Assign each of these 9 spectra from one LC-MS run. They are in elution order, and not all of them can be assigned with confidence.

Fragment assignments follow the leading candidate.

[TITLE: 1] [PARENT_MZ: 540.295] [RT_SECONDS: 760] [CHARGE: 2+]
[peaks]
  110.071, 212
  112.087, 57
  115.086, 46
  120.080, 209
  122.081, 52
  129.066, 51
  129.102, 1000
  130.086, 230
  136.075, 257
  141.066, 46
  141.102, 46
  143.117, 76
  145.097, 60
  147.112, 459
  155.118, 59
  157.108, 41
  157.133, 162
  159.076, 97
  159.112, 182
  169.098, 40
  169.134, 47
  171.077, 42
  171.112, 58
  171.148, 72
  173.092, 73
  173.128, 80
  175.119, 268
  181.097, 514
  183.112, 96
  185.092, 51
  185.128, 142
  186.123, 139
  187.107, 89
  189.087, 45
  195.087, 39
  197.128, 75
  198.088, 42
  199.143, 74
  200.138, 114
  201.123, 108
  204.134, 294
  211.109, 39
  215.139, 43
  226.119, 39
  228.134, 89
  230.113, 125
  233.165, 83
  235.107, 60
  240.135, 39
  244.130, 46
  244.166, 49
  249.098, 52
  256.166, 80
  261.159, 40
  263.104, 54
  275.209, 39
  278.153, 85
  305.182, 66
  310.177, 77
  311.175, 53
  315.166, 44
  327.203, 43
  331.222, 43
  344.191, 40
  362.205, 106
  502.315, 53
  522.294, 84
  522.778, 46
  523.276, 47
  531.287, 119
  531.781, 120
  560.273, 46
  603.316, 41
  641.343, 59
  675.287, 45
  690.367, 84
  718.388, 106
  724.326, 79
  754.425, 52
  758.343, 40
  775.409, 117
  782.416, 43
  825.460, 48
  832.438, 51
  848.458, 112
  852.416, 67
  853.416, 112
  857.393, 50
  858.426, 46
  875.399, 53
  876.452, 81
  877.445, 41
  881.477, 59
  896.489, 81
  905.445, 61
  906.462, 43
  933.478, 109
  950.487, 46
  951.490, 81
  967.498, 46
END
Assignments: 147.112: y1 | 204.134: y2 | 305.182: y3 | 362.205: y4 | 502.315: b4 | 718.388: b6 | 775.409: b7 | 876.452: b8 | 933.478: b9 | 129.102: y1-H2O | 130.086: y1-NH3 | 186.123: y2-H2O | 187.107: y2-NH3 | 344.191: y4-H2O | 560.273: y6-H2O | 906.462: y9-NH3 | 848.458: a8 | 531.287: parent-H2O++ | 531.781: parent-NH3++ | 112.087: R-NH3 immonium | 120.080: F immonium
Rank 1: RVFVSEGTGK
Probability: 99%
Also possible: n/a
PTMs: none

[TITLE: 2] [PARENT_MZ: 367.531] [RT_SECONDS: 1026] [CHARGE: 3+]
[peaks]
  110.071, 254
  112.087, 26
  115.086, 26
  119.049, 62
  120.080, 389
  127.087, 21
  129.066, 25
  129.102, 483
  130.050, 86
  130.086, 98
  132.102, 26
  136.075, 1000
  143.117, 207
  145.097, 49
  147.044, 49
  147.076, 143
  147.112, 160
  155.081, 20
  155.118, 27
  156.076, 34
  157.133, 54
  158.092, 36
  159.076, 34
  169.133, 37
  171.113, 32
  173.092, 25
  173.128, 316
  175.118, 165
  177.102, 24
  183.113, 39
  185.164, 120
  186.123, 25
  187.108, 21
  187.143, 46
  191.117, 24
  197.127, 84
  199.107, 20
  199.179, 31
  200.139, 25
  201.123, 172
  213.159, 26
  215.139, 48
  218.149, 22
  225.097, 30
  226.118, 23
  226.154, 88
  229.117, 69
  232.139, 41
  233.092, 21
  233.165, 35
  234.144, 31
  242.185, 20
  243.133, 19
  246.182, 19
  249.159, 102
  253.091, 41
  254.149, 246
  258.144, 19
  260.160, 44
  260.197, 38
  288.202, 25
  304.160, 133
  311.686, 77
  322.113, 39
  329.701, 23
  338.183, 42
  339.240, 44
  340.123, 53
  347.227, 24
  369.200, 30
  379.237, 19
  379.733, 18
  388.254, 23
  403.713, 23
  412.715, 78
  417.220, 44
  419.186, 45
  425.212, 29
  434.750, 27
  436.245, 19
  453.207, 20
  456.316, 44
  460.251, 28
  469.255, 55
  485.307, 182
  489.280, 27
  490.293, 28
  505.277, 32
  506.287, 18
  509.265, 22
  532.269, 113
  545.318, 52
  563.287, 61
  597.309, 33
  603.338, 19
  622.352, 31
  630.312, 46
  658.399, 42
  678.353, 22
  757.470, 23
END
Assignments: 147.076: y1 | 260.160: y2 | 388.254: y3 | 485.307: y4 | 311.686: y5++ | 369.200: y6++ | 412.715: y7++ | 469.255: y8++ | 129.066: y1-H2O | 130.050: y1-NH3 | 243.133: y2-NH3 | 403.713: y7-H2O++ | 460.251: y8-H2O++ | 249.159: a2 | 322.113: int. SDH-H2O | 339.240: int. PKL | 340.123: int. SDH | 453.207: int. LSDH | 110.071: H immonium | 136.075: Y immonium
Rank 1: YLSDHPKLQ
Probability: 99%
Also possible: n/a
PTMs: none

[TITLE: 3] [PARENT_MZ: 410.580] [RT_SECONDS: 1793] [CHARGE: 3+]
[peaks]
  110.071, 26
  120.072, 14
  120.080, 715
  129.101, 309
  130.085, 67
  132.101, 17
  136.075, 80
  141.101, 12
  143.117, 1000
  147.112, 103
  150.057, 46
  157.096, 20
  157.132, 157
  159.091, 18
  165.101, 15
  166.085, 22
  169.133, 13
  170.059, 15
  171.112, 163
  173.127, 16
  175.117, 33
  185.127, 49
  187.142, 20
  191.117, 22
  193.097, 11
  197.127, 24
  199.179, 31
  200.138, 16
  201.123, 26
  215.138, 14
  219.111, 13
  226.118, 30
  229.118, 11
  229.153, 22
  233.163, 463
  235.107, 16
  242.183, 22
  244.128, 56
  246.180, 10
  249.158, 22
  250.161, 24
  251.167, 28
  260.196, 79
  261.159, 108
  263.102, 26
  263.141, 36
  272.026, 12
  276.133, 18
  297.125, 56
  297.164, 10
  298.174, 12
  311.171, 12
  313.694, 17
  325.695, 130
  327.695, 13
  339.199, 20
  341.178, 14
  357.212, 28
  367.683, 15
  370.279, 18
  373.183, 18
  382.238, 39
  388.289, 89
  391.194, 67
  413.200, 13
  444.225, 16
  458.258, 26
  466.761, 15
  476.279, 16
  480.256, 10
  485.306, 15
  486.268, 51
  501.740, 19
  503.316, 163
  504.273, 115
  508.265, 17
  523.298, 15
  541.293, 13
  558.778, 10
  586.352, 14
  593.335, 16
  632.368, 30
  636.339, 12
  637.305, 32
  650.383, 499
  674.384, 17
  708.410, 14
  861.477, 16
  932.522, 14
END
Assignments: 246.180: y2 | 458.258: y4 | 586.352: y5 | 861.477: y7 | 932.522: y8 | 466.761: y8++ | 523.298: y9++ | 185.127: b2 | 229.153: y2-NH3 | 157.132: a2 | 120.080: F immonium
Rank 1: AILAFQKPDKV
Probability: 70%
Also possible: n/a

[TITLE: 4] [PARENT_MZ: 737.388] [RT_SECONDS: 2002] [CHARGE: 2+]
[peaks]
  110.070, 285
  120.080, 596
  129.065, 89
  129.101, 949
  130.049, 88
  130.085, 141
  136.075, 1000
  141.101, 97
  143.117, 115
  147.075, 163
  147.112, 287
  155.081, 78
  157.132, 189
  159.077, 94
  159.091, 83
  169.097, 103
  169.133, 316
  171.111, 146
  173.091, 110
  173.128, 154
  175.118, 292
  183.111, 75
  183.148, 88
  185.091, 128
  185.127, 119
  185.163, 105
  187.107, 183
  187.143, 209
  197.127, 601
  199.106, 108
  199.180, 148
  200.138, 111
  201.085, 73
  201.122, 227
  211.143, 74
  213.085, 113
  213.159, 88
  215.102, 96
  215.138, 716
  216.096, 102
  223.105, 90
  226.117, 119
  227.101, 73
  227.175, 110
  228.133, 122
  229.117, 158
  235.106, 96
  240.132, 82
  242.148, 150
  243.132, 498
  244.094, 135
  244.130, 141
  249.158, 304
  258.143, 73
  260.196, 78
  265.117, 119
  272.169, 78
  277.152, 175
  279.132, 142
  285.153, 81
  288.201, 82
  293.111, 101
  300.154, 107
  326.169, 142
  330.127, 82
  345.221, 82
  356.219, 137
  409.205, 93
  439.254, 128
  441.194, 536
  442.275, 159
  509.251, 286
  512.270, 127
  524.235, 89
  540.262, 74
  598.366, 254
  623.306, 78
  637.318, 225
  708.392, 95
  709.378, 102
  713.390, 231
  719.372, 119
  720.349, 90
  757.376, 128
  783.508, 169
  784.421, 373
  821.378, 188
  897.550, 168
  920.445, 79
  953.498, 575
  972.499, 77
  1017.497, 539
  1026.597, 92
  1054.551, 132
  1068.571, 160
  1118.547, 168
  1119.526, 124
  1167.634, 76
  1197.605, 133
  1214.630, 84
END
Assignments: 175.118: y1 | 288.201: y2 | 345.221: y3 | 821.378: y7 | 920.445: y8 | 1017.497: y9 | 509.251: y9++ | 1118.547: y10 | 243.132: b2 | 356.219: b3 | 757.376: y7-CH4SO | 953.498: y9-CH4SO | 1054.551: y10-CH4SO | 1167.634: y11-CH4SO | 439.254: b4-H2O | 215.138: a2
Rank 1: ELLTPVAM[Oxidation]EEGLR
Probability: 99%
Also possible: n/a
PTMs: oxidation on M8

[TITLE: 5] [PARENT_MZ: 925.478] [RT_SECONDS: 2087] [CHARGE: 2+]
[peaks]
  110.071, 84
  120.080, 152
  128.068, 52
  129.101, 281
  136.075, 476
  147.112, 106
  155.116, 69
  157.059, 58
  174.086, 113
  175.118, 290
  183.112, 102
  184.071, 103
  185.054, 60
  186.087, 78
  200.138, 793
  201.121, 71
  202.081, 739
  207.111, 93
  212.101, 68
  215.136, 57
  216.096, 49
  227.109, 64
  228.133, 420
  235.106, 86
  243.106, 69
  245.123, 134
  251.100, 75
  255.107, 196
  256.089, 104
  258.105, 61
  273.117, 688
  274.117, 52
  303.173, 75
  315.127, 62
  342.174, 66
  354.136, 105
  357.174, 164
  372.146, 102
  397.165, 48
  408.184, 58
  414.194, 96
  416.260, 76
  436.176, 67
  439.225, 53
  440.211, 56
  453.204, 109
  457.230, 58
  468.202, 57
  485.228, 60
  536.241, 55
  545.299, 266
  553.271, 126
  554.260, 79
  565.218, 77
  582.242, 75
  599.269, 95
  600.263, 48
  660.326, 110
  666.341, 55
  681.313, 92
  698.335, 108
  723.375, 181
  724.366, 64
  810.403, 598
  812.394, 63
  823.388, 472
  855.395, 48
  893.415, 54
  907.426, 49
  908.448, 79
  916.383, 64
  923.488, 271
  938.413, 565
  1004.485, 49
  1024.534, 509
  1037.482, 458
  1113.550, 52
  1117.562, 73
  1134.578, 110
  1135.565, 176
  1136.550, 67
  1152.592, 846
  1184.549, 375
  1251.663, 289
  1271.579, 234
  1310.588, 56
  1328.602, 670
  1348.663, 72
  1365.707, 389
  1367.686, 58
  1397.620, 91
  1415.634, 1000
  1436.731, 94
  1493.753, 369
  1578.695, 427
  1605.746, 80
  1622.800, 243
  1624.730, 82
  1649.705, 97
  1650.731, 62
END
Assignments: no ion series assigned
Rank 1: no reliable match

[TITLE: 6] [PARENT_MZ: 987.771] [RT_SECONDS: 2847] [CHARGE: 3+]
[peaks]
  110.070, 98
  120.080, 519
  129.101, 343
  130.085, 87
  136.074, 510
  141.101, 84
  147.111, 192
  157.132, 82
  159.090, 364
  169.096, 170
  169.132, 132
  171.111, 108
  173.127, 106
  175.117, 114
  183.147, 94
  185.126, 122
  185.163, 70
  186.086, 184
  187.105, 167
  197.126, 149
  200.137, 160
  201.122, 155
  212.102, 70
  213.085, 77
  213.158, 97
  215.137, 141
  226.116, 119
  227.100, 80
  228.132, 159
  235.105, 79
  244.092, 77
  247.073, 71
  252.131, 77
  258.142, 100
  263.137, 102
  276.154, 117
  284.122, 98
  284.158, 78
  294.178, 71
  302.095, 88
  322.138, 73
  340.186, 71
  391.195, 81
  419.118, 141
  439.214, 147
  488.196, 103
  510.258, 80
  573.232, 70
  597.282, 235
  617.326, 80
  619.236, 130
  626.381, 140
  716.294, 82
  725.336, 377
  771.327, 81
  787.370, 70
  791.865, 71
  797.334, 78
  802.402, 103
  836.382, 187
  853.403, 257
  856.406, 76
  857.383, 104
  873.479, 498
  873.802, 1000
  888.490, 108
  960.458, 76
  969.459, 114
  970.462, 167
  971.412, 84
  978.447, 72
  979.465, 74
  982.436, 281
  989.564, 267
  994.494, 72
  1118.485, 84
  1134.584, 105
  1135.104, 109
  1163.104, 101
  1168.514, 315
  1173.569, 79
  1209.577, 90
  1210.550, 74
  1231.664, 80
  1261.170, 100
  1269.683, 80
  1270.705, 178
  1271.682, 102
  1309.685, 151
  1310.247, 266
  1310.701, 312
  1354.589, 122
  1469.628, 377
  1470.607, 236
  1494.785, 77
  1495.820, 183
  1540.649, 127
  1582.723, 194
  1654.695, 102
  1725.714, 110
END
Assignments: 147.111: y1 | 276.154: y2 | 439.214: y3 | 510.258: y4 | 597.282: y5 | 725.336: y7 | 853.403: y8 | 982.436: y9 | 1168.514: y10 | 1354.589: y12 | 1469.628: y13 | 1540.649: y14 | 1654.695: y15 | 1725.714: y16 | 247.073: b2 | 419.118: b4 | 619.236: b6 | 716.294: b7 | 129.101: y1-H2O | 130.085: y1-NH3 | 258.142: y2-H2O | 836.382: y8-NH3 | 797.334: b8-H2O | 971.412: b10-H2O | 1118.485: b11-H2O | 244.092: int. AN[Deamidated]G | 284.158: int. PVS | 302.095: int. N[Deamidated]GE | 322.138: int. SSF | 617.326: int. PVSSFV | 120.080: F immonium | 136.074: Y immonium | 159.090: W immonium
Rank 1: MDGDSLPVSSFVANAN[Deamidated]GEWEQGASAYEK isolated at M+1
Probability: 90%
Also possible: n/a
PTMs: deamidation on N16

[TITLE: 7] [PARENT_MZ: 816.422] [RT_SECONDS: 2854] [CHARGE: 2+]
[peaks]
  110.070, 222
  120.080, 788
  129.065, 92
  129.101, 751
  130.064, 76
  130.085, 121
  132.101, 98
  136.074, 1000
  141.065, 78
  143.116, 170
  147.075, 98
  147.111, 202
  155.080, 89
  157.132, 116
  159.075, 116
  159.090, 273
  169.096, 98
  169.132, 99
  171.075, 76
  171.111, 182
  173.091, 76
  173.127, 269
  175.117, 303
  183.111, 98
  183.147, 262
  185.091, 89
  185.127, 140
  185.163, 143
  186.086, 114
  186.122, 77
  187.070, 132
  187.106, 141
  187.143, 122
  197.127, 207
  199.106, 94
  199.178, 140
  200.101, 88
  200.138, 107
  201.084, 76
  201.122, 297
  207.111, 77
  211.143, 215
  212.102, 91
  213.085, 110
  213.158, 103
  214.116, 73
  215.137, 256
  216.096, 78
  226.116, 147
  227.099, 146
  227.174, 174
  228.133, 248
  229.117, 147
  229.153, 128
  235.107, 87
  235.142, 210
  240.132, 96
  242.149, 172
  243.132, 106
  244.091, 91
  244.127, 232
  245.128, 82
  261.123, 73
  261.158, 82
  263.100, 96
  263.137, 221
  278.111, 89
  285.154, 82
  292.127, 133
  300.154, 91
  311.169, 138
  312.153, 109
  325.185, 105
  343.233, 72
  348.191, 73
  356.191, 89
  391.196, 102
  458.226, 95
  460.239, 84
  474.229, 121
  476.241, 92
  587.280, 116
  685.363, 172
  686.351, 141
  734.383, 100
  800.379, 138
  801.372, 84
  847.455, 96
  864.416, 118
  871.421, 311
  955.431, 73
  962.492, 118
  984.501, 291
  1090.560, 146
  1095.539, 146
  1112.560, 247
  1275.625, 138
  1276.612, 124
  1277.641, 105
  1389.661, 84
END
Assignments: 175.117: y1 | 685.363: y5 | 800.379: y6 | 871.421: y7 | 984.501: y8 | 1112.560: y9 | 1275.625: y10 | 1389.661: y11 | 129.065: b2 | 242.149: b3 | 356.191: b4 | 1095.539: y9-NH3 | 285.154: int. GLN | 300.154: int. LAD | 348.191: int. SFI | 391.196: int. LNY | 120.080: F immonium | 136.074: Y immonium
Rank 1: AGLNYQLADYSFIR isolated at M+1
Probability: 90%
Also possible: n/a
PTMs: none

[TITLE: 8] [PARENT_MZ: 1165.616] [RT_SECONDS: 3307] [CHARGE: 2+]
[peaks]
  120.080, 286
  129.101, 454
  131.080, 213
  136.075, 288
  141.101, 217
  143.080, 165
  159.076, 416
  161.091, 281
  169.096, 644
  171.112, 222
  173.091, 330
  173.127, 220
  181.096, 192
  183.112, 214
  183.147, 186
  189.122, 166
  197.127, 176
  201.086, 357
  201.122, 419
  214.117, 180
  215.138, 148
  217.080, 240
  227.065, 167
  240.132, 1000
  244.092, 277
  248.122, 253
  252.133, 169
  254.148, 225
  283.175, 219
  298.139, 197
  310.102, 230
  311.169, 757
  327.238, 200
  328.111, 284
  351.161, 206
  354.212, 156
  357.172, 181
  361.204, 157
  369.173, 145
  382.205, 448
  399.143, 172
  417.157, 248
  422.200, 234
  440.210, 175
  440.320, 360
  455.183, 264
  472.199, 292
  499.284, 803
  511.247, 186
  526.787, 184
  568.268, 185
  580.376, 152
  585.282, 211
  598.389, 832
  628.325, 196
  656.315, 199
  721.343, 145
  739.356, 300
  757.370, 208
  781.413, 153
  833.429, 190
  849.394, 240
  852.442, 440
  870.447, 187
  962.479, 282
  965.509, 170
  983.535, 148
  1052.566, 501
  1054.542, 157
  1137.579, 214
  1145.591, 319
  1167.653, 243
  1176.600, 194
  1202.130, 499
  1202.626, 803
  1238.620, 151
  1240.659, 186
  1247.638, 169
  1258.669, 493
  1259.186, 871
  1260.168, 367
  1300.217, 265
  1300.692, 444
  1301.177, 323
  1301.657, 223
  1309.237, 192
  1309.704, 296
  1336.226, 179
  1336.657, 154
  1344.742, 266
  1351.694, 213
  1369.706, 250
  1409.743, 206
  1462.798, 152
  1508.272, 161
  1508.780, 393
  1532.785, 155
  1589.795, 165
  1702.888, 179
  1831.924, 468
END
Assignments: 189.122: y2 | 499.284: y6 | 628.325: y7 | 472.199: b4 | 585.282: b5 | 656.315: b6 | 757.370: b7 | 870.447: b8 | 983.535: b9 | 1240.659: b11 | 1369.706: b12 | 1532.785: b13 | 1589.795: b14 | 1702.888: b15 | 1831.924: b16 | 171.112: y2-H2O | 739.356: b7-H2O | 852.442: b8-H2O | 965.509: b9-H2O | 1351.694: b12-H2O | 201.122: a2 | 214.117: int. AAA | 240.132: int. PAA | 298.139: int. EPA | 311.169: int. PAAA | 357.172: int. NEL | 369.173: int. EPAA | 382.205: int. PAAAA | 136.075: Y immonium
Rank 1: EVNELATILKEEYGIEPAAAAV
Probability: 98%
Also possible: n/a
PTMs: none

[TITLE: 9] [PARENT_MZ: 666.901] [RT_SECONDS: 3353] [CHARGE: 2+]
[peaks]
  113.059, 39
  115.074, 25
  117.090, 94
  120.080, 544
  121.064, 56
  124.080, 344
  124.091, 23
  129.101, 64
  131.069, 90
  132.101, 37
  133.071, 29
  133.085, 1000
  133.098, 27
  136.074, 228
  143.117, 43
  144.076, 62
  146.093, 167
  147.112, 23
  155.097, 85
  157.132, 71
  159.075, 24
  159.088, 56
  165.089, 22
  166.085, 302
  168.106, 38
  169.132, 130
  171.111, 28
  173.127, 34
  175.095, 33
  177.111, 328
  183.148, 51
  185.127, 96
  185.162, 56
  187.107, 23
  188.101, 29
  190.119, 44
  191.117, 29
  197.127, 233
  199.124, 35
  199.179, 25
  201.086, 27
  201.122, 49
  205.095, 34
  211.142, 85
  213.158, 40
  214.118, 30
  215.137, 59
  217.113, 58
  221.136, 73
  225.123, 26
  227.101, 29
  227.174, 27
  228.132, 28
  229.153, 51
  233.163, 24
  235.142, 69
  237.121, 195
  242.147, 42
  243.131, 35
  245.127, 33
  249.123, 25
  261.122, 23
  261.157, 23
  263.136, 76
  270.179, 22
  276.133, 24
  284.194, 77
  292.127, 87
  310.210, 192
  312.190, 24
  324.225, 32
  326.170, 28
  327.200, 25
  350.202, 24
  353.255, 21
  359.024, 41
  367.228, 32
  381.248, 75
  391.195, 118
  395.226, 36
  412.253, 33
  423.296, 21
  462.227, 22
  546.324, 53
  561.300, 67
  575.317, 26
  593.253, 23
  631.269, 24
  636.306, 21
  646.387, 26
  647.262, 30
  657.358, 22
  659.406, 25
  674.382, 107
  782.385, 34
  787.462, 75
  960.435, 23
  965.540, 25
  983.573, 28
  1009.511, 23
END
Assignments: 166.085: y1 | 237.121: y2 | 350.202: y3 | 546.324: y5 | 659.406: y6 | 263.136: b2 | 391.195: b3 | 561.300: b5 | 674.382: b6 | 787.462: b7 | 983.573: b9 | 245.127: b2-H2O | 657.358: b6-NH3 | 235.142: a2 | 646.387: a6 | 284.194: int. IGI | 310.210: int. IPV | 324.225: int. IIP | 381.248: int. GIIP | 412.253: int. QIGI | 423.296: int. IIPV | 462.227: int. YQIG | 120.080: F immonium | 136.074: Y immonium
Rank 1: VYQIGIIPVIAF
Probability: 99%
Also possible: n/a
PTMs: none

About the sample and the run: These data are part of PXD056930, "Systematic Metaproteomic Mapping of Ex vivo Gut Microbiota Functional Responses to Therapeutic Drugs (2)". The study tests how 312 therapeutic compounds affect the metaproteomes of six ex vivo cultured human gut microbiota, looking at functional redundancy and antimicrobial resistance proteins. This deposit holds two label-free runs from the drug-screen plates. Ex vivo fecal microbiota cultured with drugs; proteins trypsin-digested; label-free nanoLC-MS/MS on C18 tip column, 1 h gradient, Orbitrap Exploris 480, DDA top-15 HCD. Sample details: organism: human gut metagenome; material: feces (ex vivo cultured gut microbiota). Digestion was done with trypsin. Fragment spectra were generated by HCD and measured on Orbitrap Exploris 480.